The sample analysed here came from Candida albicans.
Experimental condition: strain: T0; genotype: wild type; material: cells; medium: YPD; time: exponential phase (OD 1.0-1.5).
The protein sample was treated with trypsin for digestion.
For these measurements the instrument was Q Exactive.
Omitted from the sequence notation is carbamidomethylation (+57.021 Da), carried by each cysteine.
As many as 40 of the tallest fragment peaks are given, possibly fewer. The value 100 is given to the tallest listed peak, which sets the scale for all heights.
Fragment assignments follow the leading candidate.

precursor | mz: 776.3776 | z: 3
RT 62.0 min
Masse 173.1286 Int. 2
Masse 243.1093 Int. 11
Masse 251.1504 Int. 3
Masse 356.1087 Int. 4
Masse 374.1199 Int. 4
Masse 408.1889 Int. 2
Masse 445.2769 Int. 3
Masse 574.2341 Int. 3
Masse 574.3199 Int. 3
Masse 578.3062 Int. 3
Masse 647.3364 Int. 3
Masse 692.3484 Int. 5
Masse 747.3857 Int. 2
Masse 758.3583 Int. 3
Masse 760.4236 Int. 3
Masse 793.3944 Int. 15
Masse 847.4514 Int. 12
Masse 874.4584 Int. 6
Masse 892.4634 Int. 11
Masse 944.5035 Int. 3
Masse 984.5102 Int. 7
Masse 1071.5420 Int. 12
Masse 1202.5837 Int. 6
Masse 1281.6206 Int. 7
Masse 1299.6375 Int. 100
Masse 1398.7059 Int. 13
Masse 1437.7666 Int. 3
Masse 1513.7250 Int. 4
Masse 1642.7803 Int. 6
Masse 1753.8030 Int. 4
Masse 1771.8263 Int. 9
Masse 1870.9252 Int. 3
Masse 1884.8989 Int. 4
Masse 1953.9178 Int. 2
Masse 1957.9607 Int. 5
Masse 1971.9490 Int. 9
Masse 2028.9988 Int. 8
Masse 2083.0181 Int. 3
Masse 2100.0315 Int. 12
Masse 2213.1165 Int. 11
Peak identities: 243.1093 (b3); 356.1087 (EED-H2O internal); 374.1199 (EED internal); 647.3364 (y5); 760.4236 (y6); 847.4514 (y7); 984.5102 (y8); 1071.5420 (y9); 1202.5837 (y10); 1281.6206 (y11-H2O); 1299.6375 (y11); 1398.7059 (y12); 1513.7250 (y13); 1642.7803 (y14); 1753.8030 (y15-H2O); 1771.8263 (y15); 1884.8989 (y16); 1953.9178 (y17-H2O); 1971.9490 (y17)
Putative peptide: GGQISIEEDVPMSHSLEETLR - almost certain, 99%
Modified residues: none | Calculated mass: 2326.1111 Da | Precursor error: -0.1 ppm | Backbone bonds with an ion: 14 of 20 | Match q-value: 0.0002 | Neutral mass: 2326.111 Da | Residues the ladder does not order: G1-Q3, E17-R21
Apparently also in the isolation window: HLVNNNTVIAASGNFDHDKLADAIEANLK [z=4] - 251.1504 (b2); 445.2769 (y4); 574.3199 (y5); 578.3062 (b5); 692.3484 (b6); 793.3944 (b7); 892.4634 (b8); 944.5035 (y9); 1437.7666 (y13); 1870.9252 (y17); 1957.9607 (y18); 2028.9988 (y19); 2100.0315 (y20); 2213.1165 (y21)